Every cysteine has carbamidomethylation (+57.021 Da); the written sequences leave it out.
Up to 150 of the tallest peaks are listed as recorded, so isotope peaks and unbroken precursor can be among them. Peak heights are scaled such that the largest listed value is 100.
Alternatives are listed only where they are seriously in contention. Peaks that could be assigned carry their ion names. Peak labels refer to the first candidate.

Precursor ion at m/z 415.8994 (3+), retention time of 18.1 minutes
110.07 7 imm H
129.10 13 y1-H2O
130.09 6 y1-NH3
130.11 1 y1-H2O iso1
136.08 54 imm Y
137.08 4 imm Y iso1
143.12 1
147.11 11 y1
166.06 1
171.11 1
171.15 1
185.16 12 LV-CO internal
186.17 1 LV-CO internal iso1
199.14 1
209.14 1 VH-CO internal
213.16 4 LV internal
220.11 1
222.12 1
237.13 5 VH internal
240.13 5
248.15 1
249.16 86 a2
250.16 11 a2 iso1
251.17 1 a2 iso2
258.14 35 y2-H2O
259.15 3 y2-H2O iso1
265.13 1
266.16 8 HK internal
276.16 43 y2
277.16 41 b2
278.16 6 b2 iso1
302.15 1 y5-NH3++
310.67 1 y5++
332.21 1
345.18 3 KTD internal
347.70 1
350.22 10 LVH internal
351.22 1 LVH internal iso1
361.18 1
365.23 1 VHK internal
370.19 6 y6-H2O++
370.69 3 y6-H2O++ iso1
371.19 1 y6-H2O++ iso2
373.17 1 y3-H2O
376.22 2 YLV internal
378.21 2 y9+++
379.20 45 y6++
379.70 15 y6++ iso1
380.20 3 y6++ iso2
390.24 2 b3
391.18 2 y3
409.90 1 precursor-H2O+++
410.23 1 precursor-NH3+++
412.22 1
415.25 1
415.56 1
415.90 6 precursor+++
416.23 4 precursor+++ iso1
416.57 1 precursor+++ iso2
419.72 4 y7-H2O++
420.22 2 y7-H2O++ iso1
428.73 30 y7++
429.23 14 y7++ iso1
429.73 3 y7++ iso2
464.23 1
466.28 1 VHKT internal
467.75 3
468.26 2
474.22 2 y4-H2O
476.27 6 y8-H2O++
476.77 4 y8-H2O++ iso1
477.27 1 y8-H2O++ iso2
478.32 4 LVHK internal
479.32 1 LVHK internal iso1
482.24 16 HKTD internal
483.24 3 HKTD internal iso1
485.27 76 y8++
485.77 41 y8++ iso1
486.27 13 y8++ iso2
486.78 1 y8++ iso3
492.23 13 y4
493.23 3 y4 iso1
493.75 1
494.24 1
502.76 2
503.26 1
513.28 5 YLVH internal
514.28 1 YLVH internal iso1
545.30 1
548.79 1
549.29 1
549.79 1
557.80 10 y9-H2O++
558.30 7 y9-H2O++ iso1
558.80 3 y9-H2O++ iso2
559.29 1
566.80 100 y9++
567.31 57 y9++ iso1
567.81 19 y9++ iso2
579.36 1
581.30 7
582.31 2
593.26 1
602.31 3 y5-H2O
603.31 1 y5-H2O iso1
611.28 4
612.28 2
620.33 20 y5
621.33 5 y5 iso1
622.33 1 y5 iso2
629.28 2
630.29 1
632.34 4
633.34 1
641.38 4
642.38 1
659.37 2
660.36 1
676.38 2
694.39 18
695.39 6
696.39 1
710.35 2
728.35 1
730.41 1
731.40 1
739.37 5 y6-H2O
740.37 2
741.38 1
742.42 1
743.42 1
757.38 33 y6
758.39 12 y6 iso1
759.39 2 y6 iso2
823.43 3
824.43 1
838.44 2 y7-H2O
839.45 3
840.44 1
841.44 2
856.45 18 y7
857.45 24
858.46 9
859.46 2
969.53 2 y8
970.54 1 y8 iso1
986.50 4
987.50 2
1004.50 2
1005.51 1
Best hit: LYLVHKTDEK - 99%
Mods: none; Elemental formula: C57H92N14O17; Monoisotopic mass: 1244.6765 Da; Mass error: -0.1 ppm; Share of listed intensity explained: 87%; Observed mass: 1244.676 Da; Residues the ladder does not order: none

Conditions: Sample details: run type: standard. The technique used to fragment the peptides was HCD. Origin: chemical peptide synthesis.